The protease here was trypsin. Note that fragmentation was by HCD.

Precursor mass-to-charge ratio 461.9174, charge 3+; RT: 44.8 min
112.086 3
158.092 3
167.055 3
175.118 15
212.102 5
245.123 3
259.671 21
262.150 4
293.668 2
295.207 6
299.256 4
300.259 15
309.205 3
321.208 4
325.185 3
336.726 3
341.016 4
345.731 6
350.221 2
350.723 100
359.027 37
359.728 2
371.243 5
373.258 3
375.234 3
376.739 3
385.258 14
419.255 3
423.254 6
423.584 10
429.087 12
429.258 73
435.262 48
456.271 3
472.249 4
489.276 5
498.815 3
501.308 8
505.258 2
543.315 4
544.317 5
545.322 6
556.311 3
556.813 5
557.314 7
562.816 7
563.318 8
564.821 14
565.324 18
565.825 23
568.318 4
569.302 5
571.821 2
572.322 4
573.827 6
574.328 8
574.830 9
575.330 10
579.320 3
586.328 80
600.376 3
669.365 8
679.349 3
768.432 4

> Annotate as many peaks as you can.
y1 +R 175.118
y2 +S 262.150
y3 +L 375.234
y4 +N 489.276
y5 +P 586.328
y5++ 293.668
b2++ +[TMTpro]-GR 259.671
b3++ +V 309.205
b6++ +T[Phospho]PN 505.258
y1-NH3 158.092
y2-NH3 245.123
y4-NH3 472.249
y5-H2O 568.318
y5-NH3 569.302
y6-H3PO4 669.365
y7-H3PO4 768.432
b2-NH3 501.308
b3-NH3 600.376
b4-H3PO4++ 350.723
b6-H3PO4++ 456.271
precursor-H3PO4+++ 429.258
int. PN 212.102
int. PNL 325.185
immonium R-NH3 112.086

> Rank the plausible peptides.
1) [TMTpro]-GRVT[Phospho]PNLSR (confidence 0.99)

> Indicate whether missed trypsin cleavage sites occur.
Total missed: 1 (after R2).

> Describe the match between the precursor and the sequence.
m/z calculated: 461.9191. Resulting error: -3.8 ppm.